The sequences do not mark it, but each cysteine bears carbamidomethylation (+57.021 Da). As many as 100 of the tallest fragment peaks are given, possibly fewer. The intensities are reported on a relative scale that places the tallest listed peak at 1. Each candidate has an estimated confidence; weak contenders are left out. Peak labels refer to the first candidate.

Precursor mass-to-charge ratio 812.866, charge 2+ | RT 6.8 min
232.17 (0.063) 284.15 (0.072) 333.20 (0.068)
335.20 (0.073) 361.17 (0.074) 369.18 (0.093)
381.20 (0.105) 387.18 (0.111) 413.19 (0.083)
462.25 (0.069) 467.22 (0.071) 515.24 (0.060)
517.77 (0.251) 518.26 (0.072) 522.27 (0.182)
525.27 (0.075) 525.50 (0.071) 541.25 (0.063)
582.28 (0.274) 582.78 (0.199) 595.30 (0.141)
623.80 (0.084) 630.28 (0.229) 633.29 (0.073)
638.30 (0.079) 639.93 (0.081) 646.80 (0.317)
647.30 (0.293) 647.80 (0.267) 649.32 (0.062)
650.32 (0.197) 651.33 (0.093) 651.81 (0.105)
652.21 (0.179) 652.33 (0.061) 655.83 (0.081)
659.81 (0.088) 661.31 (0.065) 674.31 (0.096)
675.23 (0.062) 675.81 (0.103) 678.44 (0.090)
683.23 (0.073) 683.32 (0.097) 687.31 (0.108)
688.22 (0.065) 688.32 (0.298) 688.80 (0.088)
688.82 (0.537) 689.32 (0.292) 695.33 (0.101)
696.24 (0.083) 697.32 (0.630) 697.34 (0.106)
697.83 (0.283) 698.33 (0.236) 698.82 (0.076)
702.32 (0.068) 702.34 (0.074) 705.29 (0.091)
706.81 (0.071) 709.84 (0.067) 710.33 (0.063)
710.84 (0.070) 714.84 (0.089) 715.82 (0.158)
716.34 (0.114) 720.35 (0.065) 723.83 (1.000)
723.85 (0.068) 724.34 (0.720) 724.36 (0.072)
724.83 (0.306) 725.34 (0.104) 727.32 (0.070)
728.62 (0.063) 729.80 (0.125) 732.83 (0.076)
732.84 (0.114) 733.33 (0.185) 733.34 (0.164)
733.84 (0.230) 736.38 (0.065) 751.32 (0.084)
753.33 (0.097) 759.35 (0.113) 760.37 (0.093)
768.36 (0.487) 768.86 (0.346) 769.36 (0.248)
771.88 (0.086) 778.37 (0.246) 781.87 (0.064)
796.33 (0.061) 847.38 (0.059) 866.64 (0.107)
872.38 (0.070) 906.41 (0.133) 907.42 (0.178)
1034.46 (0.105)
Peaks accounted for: y3 (232.17) | y4 (333.20) | y5 (462.25) | y8 (847.38) | b4 (522.27) | b5 (650.32) | b6 (778.37) | b7 (906.41) | b8 (1034.46) | b10^2+ (646.80) | b11^2+ (697.32) | b13^2+ (768.36) | y7-NH3 (702.34) | b5-NH3 (633.29) | b5 M+1 (651.33)
Interpretation: HQQQQQQQEETAAA (0.99)
Calculated mass: 1623.7237 Da
Backbone bonds with an ion: 9 of 13
Taxon: Homo sapiens
Measured neutral mass: 1623.717 Da
Termini: one end was not made by the enzyme

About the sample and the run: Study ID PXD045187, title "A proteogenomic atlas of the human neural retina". The biological source of the sample is Homo sapiens. Digested with chymotrypsin. The measurements were made on timsTOF Pro 2. MS2 resolution: low (0.5 m/z tolerance).